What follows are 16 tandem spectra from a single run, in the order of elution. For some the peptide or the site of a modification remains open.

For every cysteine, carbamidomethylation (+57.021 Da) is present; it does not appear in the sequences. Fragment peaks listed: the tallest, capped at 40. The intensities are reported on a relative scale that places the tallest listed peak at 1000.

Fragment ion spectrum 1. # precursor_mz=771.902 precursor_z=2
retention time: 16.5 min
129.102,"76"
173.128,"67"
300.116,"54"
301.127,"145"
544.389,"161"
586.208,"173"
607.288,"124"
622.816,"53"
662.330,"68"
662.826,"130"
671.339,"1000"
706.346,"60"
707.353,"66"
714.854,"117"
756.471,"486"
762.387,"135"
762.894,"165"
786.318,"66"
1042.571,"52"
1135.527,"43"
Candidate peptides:
#1 LSPSDNGDPDKIRK at M+1 (90%)
Mods: none
Elemental formula: C64H108N20O24
Backbone bonds with an ion: 6 of 13
Species: Nasonia vitripennis
Order not fixed by the main ion series: S4-D5, N6-D8, P9-D10, K11-K14
Ion assignments:
  129.102 y1-H2O
  173.128 a2
  300.116 PSD internal
  544.389 y4
  586.208 PSDNGD internal
  622.816 y11²⁺
  662.330 y12-H2O²⁺
  662.826 y12-NH3²⁺
  671.339 y12²⁺
  706.346 y13-NH3²⁺
  714.854 y13²⁺
  756.471 y6
  762.387 p-H2O²⁺
  762.894 p-NH3²⁺
  786.318 b8
  1042.571 y9

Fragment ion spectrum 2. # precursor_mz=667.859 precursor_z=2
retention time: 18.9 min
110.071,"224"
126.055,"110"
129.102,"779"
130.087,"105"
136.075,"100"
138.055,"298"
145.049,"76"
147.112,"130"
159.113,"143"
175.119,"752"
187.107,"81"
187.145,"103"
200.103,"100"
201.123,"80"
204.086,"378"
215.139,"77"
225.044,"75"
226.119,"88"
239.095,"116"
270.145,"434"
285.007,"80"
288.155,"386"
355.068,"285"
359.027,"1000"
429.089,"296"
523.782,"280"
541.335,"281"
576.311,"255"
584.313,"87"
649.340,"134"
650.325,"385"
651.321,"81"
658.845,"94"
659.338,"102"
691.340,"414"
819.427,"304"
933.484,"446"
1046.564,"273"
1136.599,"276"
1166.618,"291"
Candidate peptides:
#1 SSIINKDSTVNR at M+1 (99%)
Mods: none
Elemental formula: C54H96N18O21
Backbone bonds with an ion: 6 of 11
Order not fixed by the main ion series: S1-I3, S8-N11
Ion assignments:
  175.119 y1
  270.145 b3-H2O
  288.155 b3
  523.782 y9²⁺
  576.311 y5
  658.845 p-NH3²⁺
  691.340 y6
  819.427 y7
  933.484 y8
  1046.564 y9

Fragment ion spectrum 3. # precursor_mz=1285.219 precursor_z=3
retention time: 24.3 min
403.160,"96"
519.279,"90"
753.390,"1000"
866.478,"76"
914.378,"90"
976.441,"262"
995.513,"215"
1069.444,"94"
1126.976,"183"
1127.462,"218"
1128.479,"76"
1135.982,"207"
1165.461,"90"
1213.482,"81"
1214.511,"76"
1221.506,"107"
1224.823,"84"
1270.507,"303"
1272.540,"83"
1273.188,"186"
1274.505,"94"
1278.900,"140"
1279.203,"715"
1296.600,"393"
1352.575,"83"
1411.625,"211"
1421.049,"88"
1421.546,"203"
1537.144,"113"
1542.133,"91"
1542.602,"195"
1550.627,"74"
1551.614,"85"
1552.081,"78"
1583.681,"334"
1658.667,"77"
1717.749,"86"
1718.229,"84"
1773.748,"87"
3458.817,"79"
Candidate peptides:
#1 QYQASTTPHHHHVEENEEDGDDGEDEIPHGDVTK at M+1 (90%)
Mods: none
Elemental formula: C159H230N48O65
Backbone bonds with an ion: 10 of 33
Order not fixed by the main ion series: Q1-T7, P8-H12, V13-E17, E18-D19, G20-D21, G23-D25, P28-H29, G30-K34
Ion assignments:
  403.160 b3-NH3
  519.279 y5
  753.390 y7
  866.478 y8
  914.378 y17²⁺
  995.513 y9
  1069.444 b18-NH3²⁺
  1126.976 b19-NH3²⁺
  1214.511 y22²⁺
  1221.506 b21²⁺
  1270.507 b22-NH3²⁺
  1274.505 y23-NH3²⁺
  1278.900 p-H2O³⁺
  1279.203 p-NH3³⁺
  1296.600 y12
  1411.625 y13
  1421.049 b25-NH3²⁺
  1421.546 b25-NH3²⁺ M+1
  1537.144 y27²⁺
  1542.133 b27-NH3²⁺
  1550.627 b27²⁺
  1583.681 y15
  1658.667 b29-H2O²⁺

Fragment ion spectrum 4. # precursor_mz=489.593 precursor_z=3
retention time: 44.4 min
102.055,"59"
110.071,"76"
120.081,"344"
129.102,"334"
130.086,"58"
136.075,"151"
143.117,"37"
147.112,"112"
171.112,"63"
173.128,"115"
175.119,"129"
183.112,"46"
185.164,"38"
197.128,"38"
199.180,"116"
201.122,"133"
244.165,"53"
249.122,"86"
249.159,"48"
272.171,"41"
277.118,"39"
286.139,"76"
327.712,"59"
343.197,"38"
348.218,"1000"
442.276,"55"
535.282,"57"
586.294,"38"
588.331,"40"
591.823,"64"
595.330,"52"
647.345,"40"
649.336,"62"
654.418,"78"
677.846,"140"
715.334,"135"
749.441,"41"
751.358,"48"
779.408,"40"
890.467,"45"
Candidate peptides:
#1 FESLVDKVQSASR at M+1 (60%)
Ion assignments:
  102.055 E immonium
  120.081 F immonium
  175.119 y1
  249.122 a2
  277.118 b2
  595.330 y11²⁺
  647.345 y6
  890.467 y8

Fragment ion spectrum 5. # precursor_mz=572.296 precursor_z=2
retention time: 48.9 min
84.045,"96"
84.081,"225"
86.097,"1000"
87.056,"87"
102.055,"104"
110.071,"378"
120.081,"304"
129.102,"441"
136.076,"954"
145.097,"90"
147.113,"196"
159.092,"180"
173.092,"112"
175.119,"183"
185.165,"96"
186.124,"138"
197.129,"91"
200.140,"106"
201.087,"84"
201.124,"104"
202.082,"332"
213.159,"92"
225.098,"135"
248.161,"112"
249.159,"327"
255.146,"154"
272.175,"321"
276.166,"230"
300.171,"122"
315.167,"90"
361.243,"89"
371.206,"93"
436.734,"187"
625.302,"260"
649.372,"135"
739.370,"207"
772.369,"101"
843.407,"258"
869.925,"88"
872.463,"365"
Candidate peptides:
#1 WLAFPHDTR at M+1 (98%)
Mods: none
Elemental formula: C54H75N15O13
Backbone bonds with an ion: 5 of 8
Order not fixed by the main ion series: W1-L2, P5-D7
Ion assignments:
  86.097 L/I immonium
  110.071 H immonium
  120.081 F immonium
  159.092 W immonium
  175.119 y1
  272.175 a2
  276.166 y2
  300.171 b2
  371.206 b3
  625.302 y5
  772.369 y6
  843.407 y7

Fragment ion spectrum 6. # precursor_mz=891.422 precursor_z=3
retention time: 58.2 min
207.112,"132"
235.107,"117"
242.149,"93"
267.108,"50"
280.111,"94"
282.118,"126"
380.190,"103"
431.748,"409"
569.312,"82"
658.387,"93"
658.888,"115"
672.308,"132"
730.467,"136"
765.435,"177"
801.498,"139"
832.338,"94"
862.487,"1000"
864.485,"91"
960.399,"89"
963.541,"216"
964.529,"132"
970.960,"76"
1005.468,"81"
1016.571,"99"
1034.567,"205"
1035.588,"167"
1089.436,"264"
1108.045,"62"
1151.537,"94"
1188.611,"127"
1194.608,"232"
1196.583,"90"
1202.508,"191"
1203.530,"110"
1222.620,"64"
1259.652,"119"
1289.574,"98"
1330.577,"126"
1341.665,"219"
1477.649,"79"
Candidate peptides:
#1 SGHYNLCQEIQFCATPPVHGSLR at M+1 (99%)
Mods: only the fixed ones
Elemental formula: C115H175N35O35S2
Backbone bonds with an ion: 13 of 22
Order not fixed by the main ion series: S1-H3, Y4-L6, P17-V18, H19-R23
Ion assignments:
  242.149 IQ internal
  282.118 b3
  431.748 y8²⁺
  569.312 y5
  672.308 b6
  765.435 y7
  832.338 b7
  862.487 y8
  960.399 b8
  963.541 y9
  1016.571 y10-H2O
  1034.567 y10
  1089.436 b9
  1194.608 y11
  1202.508 b10
  1330.577 b11
  1341.665 y12
  1477.649 b12

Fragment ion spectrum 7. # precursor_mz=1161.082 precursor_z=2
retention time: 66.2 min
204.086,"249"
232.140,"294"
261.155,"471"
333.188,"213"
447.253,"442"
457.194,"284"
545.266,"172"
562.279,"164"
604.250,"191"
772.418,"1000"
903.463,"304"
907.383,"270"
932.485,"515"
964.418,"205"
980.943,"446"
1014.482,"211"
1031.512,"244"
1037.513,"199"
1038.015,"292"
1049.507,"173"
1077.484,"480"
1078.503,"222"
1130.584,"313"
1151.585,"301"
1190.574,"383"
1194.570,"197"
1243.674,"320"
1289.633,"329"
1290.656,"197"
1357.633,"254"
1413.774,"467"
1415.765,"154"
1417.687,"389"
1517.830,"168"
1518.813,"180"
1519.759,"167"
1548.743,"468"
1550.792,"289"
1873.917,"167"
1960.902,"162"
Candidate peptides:
#1 LNNDPDTHGIIVQMPLDSVNK at M+1 (99%)
Mods: none
Elemental formula: C99H162N28O34S
Backbone bonds with an ion: 11 of 20
Order not fixed by the main ion series: L1-D4, P5-H8, P15-L16, S18-V19, N20-K21
Ion assignments:
  261.155 y2
  447.253 y4
  545.266 y5-NH3
  562.279 y5
  772.418 y7
  903.463 y8
  907.383 b8
  932.485 y17²⁺
  964.418 b9
  1014.482 y9-NH3
  1031.512 y9
  1038.015 y19-H2O²⁺
  1077.484 b10
  1130.584 y10
  1151.585 p-H2O²⁺
  1190.574 b11
  1243.674 y11
  1289.633 b12
  1413.774 y13
  1417.687 b13
  1548.743 b14
  1873.917 b17

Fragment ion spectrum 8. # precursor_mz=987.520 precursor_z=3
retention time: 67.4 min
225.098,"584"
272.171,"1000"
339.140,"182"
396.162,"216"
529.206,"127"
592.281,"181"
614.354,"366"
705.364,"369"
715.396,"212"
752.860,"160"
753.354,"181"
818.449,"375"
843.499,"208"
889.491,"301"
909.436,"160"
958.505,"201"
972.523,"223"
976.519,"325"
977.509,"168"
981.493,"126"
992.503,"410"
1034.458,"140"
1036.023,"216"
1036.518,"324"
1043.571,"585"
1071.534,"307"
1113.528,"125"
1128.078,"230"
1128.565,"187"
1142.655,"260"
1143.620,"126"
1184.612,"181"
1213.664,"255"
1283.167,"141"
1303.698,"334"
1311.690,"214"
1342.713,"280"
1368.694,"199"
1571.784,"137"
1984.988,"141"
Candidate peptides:
#1 SHNGPVLIASPAGGMDIEAVAEKTPEQIK at M+1 (99%)
Mods: none
Elemental formula: C128H211N35O43S
Backbone bonds with an ion: 17 of 28
Species: Nasonia vitripennis
Order not fixed by the main ion series: S1-H2, P5-V6, P11-D16, P25-K29
Ion assignments:
  225.098 b2
  339.140 b3
  396.162 b4
  529.206 PAGGMD internal
  592.281 b6
  614.354 y5
  705.364 b7
  715.396 y6
  752.860 b16²⁺
  818.449 b8
  843.499 y7
  889.491 b9
  909.436 b19²⁺
  958.505 b10-H2O
  972.523 y8
  976.519 b10
  981.493 p-NH3³⁺
  992.503 y19²⁺
  1036.023 y20²⁺
  1036.518 y20²⁺ M+1
  1043.571 y9
  1071.534 y21²⁺
  1128.078 y22²⁺
  1184.612 y23²⁺
  1213.664 y11
  1342.713 y12

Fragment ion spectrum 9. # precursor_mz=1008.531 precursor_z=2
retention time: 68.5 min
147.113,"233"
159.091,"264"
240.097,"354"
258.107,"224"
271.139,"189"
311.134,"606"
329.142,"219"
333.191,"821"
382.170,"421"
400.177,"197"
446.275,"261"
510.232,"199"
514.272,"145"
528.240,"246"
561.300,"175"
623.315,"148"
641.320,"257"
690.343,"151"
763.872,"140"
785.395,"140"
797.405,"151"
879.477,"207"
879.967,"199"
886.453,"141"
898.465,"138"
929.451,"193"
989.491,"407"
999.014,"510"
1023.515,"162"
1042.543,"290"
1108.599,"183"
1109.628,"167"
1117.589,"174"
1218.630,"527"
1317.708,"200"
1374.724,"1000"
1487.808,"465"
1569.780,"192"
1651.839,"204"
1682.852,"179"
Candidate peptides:
#1 EQAAQIGVTKGELEDIWK at M+1 (99%)
Mods: none
Elemental formula: C89H143N23O30
Backbone bonds with an ion: 14 of 17
Species: Nasonia vitripennis
Order not fixed by the main ion series: E1-Q2, G11-L13
Ion assignments:
  147.113 y1
  159.091 W immonium
  240.097 b2-H2O
  258.107 b2
  271.139 QAA internal
  311.134 b3-H2O
  329.142 b3
  333.191 y2
  382.170 b4-H2O
  400.177 b4
  446.275 y3
  510.232 b5-H2O
  528.240 b5
  561.300 y4
  623.315 b6-H2O
  641.320 b6
  690.343 y5
  785.395 b15²⁺
  797.405 b8
  879.477 y16²⁺
  898.465 b9
  989.491 y8
  999.014 p-H2O²⁺
  1117.589 y9
  1218.630 y10
  1317.708 y11
  1374.724 y12
  1487.808 y13
  1569.780 b15
  1682.852 b16

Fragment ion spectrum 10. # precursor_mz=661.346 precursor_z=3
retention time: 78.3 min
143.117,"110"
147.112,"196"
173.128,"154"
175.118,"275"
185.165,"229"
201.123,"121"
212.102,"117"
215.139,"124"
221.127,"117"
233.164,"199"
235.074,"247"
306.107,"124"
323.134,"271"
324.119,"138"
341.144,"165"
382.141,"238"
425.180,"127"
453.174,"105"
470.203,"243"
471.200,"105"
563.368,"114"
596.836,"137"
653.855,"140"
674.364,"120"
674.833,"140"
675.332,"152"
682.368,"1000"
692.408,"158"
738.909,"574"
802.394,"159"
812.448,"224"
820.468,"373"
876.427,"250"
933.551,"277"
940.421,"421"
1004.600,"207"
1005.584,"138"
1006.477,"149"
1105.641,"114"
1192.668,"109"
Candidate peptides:
#1 AAELM(ox)AVELNICKDFIK at M+1 (25%)
Ion assignments:
  147.112 y1

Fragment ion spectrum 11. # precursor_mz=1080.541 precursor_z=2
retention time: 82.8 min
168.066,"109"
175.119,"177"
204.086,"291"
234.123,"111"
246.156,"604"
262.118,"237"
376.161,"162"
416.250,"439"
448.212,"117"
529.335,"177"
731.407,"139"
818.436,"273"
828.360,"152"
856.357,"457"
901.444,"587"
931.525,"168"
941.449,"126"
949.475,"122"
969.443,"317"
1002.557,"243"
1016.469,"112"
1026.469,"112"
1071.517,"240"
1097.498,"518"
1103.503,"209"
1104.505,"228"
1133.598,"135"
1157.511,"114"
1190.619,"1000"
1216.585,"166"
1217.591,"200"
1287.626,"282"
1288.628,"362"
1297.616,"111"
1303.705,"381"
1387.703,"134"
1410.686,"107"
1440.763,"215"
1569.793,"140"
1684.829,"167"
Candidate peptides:
#1 NFNVDEHIGMAISGLISDAR at M+1 (99%)
Mods: none
Elemental formula: C92H147N27O31S
Backbone bonds with an ion: 15 of 19
Order not fixed by the main ion series: N1-F2, G14-I16, S17-D18
Ion assignments:
  175.119 y1
  234.123 a2
  246.156 y2
  262.118 b2
  376.161 b3
  448.212 y4
  731.407 y7
  818.436 y8
  828.360 a7
  856.357 b7
  931.525 y9
  941.449 a8
  949.475 y18²⁺
  969.443 b8
  1002.557 y10
  1026.469 b9
  1071.517 p-NH3²⁺
  1133.598 y11
  1157.511 b10
  1190.619 y12
  1303.705 y13
  1440.763 y14
  1569.793 y15
  1684.829 y16

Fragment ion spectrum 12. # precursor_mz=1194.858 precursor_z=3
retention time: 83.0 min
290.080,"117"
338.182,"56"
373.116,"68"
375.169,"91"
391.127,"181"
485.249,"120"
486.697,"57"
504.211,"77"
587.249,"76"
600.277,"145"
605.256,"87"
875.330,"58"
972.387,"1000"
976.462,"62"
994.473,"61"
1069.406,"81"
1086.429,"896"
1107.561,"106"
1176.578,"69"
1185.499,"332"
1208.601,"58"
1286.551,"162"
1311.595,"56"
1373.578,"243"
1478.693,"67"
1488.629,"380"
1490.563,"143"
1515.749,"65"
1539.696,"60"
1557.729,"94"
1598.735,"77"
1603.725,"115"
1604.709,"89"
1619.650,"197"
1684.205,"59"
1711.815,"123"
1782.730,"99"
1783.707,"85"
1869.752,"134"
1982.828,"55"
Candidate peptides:
#1 TICETPGCIHAASSILSYMDSTVNPCDDFYR at M+2 (99%)
Mods: only the fixed ones
Elemental formula: C151H230N40O53S4
Backbone bonds with an ion: 18 of 30
Species: Nasonia vitripennis
Order not fixed by the main ion series: T1-C3, P6-A12, S13-I15, C26-D27, Y30-R31
Ion assignments:
  290.080 CE internal
  338.182 y2
  373.116 PCD internal
  375.169 b3
  391.127 CET internal
  485.249 y3
  486.697 y7²⁺
  504.211 b4
  587.249 b5-H2O
  600.277 y4
  605.256 b5
  875.330 y6
  972.387 y7
  1069.406 y8-NH3
  1086.429 y8
  1185.499 y9
  1286.551 y10
  1311.595 b12
  1373.578 y11
  1488.629 y12
  1598.735 b15
  1619.650 y13
  1711.815 b16
  1782.730 y14
  1869.752 y15
  1982.828 y16

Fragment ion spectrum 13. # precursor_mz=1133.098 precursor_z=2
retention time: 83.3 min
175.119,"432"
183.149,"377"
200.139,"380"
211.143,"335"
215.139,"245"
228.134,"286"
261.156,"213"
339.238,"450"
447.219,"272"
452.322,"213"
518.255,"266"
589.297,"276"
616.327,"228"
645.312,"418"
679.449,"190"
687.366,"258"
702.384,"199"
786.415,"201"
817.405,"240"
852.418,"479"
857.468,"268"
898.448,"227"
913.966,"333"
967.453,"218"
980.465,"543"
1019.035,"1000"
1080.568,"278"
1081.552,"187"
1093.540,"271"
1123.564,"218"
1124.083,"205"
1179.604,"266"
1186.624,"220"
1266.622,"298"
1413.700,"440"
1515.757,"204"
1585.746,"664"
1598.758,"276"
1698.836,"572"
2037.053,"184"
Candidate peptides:
#1 NIPIKLGDFSVIDSEFSNIR at M+1 (99%)
Mods: none
Elemental formula: C102H162N26O32
Backbone bonds with an ion: 10 of 19
Species: Nasonia vitripennis
Order not fixed by the main ion series: N1-I2, P3-I4, G7-D8, V11-I12, S14-I19
Ion assignments:
  175.119 y1
  183.149 IP-CO internal
  200.139 a2
  211.143 IP internal
  228.134 b2
  339.238 PIK internal
  452.322 IPIK internal
  679.449 b6
  852.418 y7
  913.966 y16²⁺
  967.453 y8
  1019.035 y18²⁺
  1124.083 p-NH3²⁺
  1179.604 y10
  1266.622 y11
  1413.700 y12
  1585.746 y14
  1698.836 y15
  2037.053 y18

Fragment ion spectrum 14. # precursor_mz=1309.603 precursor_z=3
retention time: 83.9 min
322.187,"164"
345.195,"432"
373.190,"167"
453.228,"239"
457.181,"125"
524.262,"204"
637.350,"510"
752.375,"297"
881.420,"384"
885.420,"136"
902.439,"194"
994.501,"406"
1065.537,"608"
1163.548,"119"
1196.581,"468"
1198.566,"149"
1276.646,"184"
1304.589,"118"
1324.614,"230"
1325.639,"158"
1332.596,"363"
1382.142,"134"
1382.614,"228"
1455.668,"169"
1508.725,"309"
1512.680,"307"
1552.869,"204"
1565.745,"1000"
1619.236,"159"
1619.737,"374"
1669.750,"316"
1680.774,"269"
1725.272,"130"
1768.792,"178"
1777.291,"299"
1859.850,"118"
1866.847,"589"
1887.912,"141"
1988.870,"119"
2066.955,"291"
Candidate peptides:
#1 MGAISQTNVNFVGSHCGVSIGEDGPSQMALEDLAMFR at M+1 (99%)
Mods: only the fixed ones
Elemental formula: C165H261N47O56S4
Backbone bonds with an ion: 21 of 36
Species: Nasonia vitripennis
Order not fixed by the main ion series: M1-I4, S5-Q6, N8-V9, G13-V18, S19-I20, G21-E22, P25-Q27, F36-R37
Ion assignments:
  322.187 y2
  345.195 a4
  373.190 b4
  453.228 y3
  524.262 y4
  637.350 y5
  752.375 y6
  881.420 y7
  885.420 b9-NH3
  902.439 b9
  994.501 y8
  1065.537 y9
  1163.548 b11
  1196.581 y10
  1332.596 y25²⁺
  1382.142 y26²⁺
  1455.668 y27²⁺
  1508.725 y13
  1512.680 y28²⁺
  1565.745 y14
  1619.236 y30²⁺
  1619.737 y30²⁺ M+1
  1669.750 y31²⁺
  1680.774 y15
  1725.272 y32-NH3²⁺
  1768.792 y33-NH3²⁺
  1777.291 y33²⁺
  1859.850 b18
  1866.847 y17
  2066.955 y19

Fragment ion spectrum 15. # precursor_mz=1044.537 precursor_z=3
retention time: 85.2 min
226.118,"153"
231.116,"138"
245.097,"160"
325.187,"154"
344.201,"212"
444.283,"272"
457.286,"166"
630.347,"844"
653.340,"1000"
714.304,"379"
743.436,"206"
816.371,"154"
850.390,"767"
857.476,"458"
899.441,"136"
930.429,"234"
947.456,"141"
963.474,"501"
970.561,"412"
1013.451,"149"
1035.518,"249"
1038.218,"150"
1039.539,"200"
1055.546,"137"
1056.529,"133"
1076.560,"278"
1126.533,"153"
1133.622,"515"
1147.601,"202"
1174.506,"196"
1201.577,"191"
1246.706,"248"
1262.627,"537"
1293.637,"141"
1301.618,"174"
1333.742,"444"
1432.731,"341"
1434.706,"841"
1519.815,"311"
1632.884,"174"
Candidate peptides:
#1 GDKDVTAENPM(ox)PQVLWSLYLNLPASDIK at M+1 (90%)
Mods: oxidation on M11
Elemental formula: C140H220N34O45S
Backbone bonds with an ion: 12 of 27
Species: Nasonia vitripennis
Order not fixed by the main ion series: G1-E8, P10-M11, P12-V14, P23-K28
Ion assignments:
  325.187 PQV internal
  630.347 y6
  743.436 y7
  816.371 b8
  857.476 y8
  899.441 b16²⁺
  930.429 b9
  970.561 y9
  1133.622 y10
  1174.506 b11
  1246.706 y11
  1333.742 y12
  1519.815 y13
  1632.884 y14

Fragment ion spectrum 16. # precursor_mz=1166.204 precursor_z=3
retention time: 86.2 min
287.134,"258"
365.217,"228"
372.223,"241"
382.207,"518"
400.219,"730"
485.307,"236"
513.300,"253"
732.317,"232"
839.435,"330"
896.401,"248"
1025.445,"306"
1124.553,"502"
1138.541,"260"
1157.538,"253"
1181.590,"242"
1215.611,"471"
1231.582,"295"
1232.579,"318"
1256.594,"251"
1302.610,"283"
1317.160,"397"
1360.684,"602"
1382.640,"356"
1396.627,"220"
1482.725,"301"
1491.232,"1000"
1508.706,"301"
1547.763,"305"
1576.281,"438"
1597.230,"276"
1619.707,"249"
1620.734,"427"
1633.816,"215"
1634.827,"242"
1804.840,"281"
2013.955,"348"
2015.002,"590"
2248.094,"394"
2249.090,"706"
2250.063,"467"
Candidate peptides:
#1 MVVNCQPPPTKEN(deam)MDFVIEQIEKYGEDLGD (30%)
#2 MVVNCQPPPTKENMDFVIEQIEKYGEDLGD at M+1 (25%)
#3 MVVNCQPPPTKENMDFVIEQ(deam)IEKYGEDLGD (5%)
Deamidation and a 13C precursor both add about 1 Da.
Ion assignments (top candidate):
  732.317 b6
  896.401 y8
  1025.445 y9
  1508.706 y13
  1597.230 b27²⁺

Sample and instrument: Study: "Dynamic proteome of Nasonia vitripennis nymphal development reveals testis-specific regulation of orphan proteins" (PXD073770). The analysed material came from Nasonia vitripennis. Proteomic profiling of heads, legs and testes of Nasonia vitripennis males across four successive pupal stages (white, red-eyed white, bicolor, black nymph), with a focus on testis differentiation. Each tissue and stage was sampled as three independent pools of 64 wasps. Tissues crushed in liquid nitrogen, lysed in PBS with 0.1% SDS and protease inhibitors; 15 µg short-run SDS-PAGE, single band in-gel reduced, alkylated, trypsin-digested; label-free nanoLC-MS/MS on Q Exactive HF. Proteolytic enzyme: trypsin. Instrument = Q Exactive HF.